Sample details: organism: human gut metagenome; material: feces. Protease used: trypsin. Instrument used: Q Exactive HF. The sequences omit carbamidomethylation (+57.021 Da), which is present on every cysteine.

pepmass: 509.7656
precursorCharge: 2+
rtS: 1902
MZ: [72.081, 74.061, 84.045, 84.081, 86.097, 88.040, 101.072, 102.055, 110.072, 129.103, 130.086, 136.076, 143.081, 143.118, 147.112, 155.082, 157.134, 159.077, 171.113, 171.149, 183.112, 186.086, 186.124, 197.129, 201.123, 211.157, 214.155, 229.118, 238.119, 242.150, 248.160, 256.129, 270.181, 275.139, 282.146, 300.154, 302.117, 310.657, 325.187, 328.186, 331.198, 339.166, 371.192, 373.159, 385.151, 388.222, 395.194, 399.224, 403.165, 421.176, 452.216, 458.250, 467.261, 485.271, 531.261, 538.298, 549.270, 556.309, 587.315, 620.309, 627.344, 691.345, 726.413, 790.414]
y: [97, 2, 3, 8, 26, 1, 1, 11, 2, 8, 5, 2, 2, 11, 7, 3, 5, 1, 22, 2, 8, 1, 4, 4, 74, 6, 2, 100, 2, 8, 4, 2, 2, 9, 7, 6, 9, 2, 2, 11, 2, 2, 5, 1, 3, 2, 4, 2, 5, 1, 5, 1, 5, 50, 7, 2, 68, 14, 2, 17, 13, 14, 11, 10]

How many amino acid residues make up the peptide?
A total of 10 residues.

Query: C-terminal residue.
K (lysine).

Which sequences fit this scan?
VEVAAPGM[+15.9949]TK (confidence 0.99)

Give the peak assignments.
y(1)+ (147.112) | y(2)+ (248.160) | y(3)+ (395.194) | y(4)+ (452.216) | y(5)+ (549.270) | y(5)++ (275.139) | y(6)+ (620.309) | y(6)++ (310.657) | y(7)+ (691.345) | y(8)+ (790.414) | b(2)+ (229.118) | b(3)+ (328.186) | b(4)+ (399.224) | y(1)-H2O+ (129.103) | y(1)-NH3+ (130.086) | y(3)-CH4SO+ (331.198) | y(4)-CH4SO+ (388.222) | y(5)-CH4SO+ (485.271) | y(5)-H2O+ (531.261) | y(6)-CH4SO+ (556.309) | y(7)-CH4SO+ (627.344) | y(8)-CH4SO+ (726.413) | a(2)+ (201.123) | AA internal (143.081) | VA-CO internal (143.118) | PG internal (155.082) | VA internal (171.113) | VAA internal (242.150) | EVA-H2O internal (282.146) | EVA internal (300.154) | PGM[+15.9949] internal (302.117) | EVAA internal (371.192) | APGM[+15.9949] internal (373.159) | PGM[+15.9949]T internal (403.165) | imm V (72.081) | imm T (74.061) | imm E-H2O (84.045) | imm K-NH3 (84.081) | imm E (102.055)

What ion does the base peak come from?
That peak, m/z 229.118, is b(2)+: the first 2 residues (VE), charge 1+.